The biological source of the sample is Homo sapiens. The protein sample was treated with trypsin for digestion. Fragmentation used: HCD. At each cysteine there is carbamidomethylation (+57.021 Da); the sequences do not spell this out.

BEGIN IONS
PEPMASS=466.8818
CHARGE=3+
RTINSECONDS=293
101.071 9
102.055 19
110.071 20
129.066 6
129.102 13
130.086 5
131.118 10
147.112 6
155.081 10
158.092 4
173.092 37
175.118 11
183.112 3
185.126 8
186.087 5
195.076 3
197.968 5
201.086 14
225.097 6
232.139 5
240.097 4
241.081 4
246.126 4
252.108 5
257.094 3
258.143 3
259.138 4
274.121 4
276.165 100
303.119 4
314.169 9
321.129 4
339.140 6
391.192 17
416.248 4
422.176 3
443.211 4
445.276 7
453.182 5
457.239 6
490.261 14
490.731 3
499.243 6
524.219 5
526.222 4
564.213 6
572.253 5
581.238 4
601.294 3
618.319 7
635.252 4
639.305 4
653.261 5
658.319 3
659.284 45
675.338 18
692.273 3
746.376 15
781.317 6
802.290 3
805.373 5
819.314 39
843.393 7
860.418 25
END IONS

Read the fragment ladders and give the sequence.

Given a precursor m/z of 466.8818 and a charge of 3+, the neutral mass equals 1397.624 Da.

y-ion ladder, read starting at the C-terminus, from H2O plus a proton (19.018):
y1 175.118: +156.100 = R
y2 276.165: +101.047 = T
y3 391.192: +115.027 = D
y4 490.261: +99.069 = V
y5 618.319: +128.058 = Q
y6 675.338: +57.019 = G
y7 746.376: +71.038 = A
y8 860.418: +114.042 = N
What remains between the final y ion and the whole peptide (MH+)? 538.21 = an unresolved gap

Here is the b series, read from the N-terminus and starting from a proton (1.007):
b2 201.086: +200.079 = a gap that could be A + E
b 653.261: +452.175 = an unresolved gap
b 781.317: +128.056 = a gap that could be Q, or A + G

Joining the ladders at b 201.086 and y 860.418: 338.13 = an unresolved gap

The steps fix {200.079}{338.13}NAGQVDTR, where a mass stands for residues that they leave open.

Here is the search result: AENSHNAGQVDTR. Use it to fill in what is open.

200.079 Da is AE, whose residues add up to 200.080.
338.13 Da is NSH, whose residues add up to 338.134.
Whole peptide: calculated 1397.628 Da, measured 1397.624.

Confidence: secure, 99%
Peak labels: 175.118 = y(1), 276.165 = y(2), 391.192 = y(3), 490.261 = y(4), 618.319 = y(5), 675.338 = y(6), 746.376 = y(7), 860.418 = y(8), 499.243 = y(9)^2+, 201.086 = b(2), 653.261 = b(6), 781.317 = b(8), 158.092 = y(1)-NH3, 259.138 = y(2)-NH3, 601.294 = y(5)-NH3, 658.319 = y(6)-NH3, 843.393 = y(8)-NH3, 490.731 = y(9)-NH3^2+, 635.252 = b(6)-H2O, 173.092 = a(2), 129.066 = internal AG, 186.087 = internal NA, 225.097 = internal SH, 252.108 = internal HN, 321.129 = internal NSH-H2O, 339.140 = internal NSH, 453.182 = internal NSHN, 101.071 = imm Q, 102.055 = imm E, 110.071 = imm H